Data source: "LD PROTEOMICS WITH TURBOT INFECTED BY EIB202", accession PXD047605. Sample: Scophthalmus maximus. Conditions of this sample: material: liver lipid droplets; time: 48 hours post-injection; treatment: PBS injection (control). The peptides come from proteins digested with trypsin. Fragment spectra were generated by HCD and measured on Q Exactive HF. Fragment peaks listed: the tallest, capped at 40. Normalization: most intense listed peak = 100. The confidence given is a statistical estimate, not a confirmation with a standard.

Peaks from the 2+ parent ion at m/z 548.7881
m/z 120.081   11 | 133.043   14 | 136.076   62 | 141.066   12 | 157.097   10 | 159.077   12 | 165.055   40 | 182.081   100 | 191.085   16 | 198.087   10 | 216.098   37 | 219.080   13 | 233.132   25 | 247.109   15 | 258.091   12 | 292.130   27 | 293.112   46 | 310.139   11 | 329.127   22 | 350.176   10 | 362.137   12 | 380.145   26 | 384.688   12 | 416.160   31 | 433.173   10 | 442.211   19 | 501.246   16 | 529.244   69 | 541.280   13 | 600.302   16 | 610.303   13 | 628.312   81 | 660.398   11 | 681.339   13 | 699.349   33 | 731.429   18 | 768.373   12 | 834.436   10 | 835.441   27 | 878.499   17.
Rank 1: M(+15.99)AFAATLEVK
ID confidence: 90%
PTMs: oxidation on M1
Chemical formula: C49H81N11O15S
Precursor mass error: -1.6 ppm
Bond coverage: 3 of 9
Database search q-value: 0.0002
Neutral mass: 1095.562 Da
Residues whose order the peaks leave open: M1-A2, A5-K10
Labelled peaks: 120.081 (imm(F)), 191.085 (a(2)), 219.080 (b(2)), 660.398 (y(6)), 731.429 (y(7)), 878.499 (y(8))